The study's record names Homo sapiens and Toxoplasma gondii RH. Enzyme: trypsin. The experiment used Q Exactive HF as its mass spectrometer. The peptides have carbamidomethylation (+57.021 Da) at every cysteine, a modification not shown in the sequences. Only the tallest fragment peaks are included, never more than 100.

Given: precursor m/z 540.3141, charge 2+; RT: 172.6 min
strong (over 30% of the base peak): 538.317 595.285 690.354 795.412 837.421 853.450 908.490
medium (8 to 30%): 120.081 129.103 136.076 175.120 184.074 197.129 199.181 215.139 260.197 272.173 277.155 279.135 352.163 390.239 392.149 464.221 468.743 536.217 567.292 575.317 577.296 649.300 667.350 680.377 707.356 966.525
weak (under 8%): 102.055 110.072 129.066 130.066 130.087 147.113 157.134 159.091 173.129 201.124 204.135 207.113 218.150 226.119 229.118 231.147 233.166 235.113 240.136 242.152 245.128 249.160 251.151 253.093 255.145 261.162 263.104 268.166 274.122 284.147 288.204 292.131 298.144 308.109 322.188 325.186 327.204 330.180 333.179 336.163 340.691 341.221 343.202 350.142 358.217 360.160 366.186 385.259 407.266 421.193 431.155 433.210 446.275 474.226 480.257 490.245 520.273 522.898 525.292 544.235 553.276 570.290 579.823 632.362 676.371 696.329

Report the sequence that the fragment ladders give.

The precursor, m/z 540.3141 with charge state 2+, has neutral mass 1078.614 Da.

y-ion series, C-terminus onward, starting at 19.018 (water plus a proton):
y1 147.113: +128.095 = K
y2 218.150: +71.037 = A
y3 333.179: +115.029 = D
y4 464.221: +131.042 = M
y5 577.296: +113.075 = L/I
y7 853.450: +276.154 = a mass that would fit L/I + Y
y8 966.525: +113.075 = L/I
Remainder from the last y ion to MH+: 113.10 = L/I

Sequence with mass gaps: LL[276.154]LMDAK. Mass does not tell L from I, so L stands for either.

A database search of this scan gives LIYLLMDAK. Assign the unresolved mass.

276.154: YL, 276.147 by calculation
Its calculated mass is 1078.610 Da, and the precursor gives 1078.614.

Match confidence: confident, 99%
Ions assigned: y1 +K at 147.113, y2 +A at 218.150, y3 +D at 333.179, y4 +M at 464.221, y5 +L at 577.296, y7 +YL at 853.450, y8 +I at 966.525, b3 +LIY at 390.239, y1-H2O at 129.103, y1-NH3 at 130.087, y2-NH3 at 201.124, a2 at 199.181, Y immonium at 136.076